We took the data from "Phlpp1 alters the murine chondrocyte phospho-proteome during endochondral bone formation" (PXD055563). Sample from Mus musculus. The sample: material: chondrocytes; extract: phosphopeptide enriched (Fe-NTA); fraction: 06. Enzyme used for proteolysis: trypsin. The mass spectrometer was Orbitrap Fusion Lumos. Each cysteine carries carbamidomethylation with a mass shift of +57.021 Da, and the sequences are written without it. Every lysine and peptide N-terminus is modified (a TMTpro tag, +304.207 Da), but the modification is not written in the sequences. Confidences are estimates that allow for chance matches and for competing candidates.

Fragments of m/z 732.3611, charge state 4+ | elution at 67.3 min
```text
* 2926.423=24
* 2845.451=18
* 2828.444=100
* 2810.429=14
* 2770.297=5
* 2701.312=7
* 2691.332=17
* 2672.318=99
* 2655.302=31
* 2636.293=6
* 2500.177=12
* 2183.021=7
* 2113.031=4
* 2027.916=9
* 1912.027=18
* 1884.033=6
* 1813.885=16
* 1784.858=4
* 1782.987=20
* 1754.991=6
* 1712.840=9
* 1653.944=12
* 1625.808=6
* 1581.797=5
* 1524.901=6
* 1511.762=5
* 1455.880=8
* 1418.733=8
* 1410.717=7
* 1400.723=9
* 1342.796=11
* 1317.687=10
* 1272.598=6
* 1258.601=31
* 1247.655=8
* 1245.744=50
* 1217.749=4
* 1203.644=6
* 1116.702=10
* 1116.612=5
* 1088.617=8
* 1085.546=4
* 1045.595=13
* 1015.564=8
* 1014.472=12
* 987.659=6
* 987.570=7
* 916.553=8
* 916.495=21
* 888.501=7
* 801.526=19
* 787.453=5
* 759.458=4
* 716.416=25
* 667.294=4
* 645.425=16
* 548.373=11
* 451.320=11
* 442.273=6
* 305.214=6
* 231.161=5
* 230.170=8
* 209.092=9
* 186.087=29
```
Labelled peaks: 451.320 is y1 +K; 548.373 is y2 +P; 645.425 is y3 +P; 801.526 is y4 +R; 916.553 is y5 +D; 1045.595 is y6 +E; 1247.655 is y8 +SD; 1410.717 is y9 +Y; 1511.762 is y10 +T; 1625.808 is y11 +N; 1712.840 is y12 +S; 1813.885 is y13 +T; 2113.031 is y16 +AEV; 231.161 is b1++ +R; 1014.472 is b5; 716.416 is b3-H3PO4; 787.453 is b4-H3PO4; 916.495 is b5-H3PO4; 1015.564 is b6-H3PO4; 1116.612 is b7-H3PO4; 1203.644 is b8-H3PO4; 1317.687 is b9-H3PO4; 1418.733 is b10-H3PO4; 1581.797 is b11-H3PO4; 2027.916 is b15-H3PO4; 2926.423 is precursor; 305.214 is whole tag
Possible identities:
1) RWS(ph)AEVTSNTYSDEDRPPK: 98%
Modifications: phosphorylation on S3
Chemical formula: C111[13C]14H195N30[15N]4O44P
Monoisotopic mass: 2925.4155 Da
Precursor mass error: -0.1 ppm
Matched intensity: 31%
Cleavages seen: 15 of 18
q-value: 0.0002
Protein: ERBB receptor feedback inhibitor 1 (Errfi1, Q99JZ7)
Protein positions: 299-317
Protein's organism: Mus musculus
Measured neutral mass: 2925.415 Da